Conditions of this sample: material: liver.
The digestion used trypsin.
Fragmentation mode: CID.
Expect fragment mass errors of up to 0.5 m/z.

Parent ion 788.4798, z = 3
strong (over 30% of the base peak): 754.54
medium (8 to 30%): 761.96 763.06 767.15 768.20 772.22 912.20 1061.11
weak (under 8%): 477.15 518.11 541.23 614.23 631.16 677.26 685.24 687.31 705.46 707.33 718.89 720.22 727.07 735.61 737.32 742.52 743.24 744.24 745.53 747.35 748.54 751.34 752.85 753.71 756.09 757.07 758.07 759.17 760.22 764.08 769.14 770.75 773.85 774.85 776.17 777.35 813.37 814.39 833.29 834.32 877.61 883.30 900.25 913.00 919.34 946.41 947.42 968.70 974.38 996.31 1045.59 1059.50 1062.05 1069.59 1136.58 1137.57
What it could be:
  (+57.02)-GKGQLPPGPKPLPILGNLLQLR (outside chance, 30%)
Annotation:
m/z 541.23: b5
m/z 767.15: b15-H2O²⁺
m/z 912.20: y17²⁺
m/z 1061.11: y20²⁺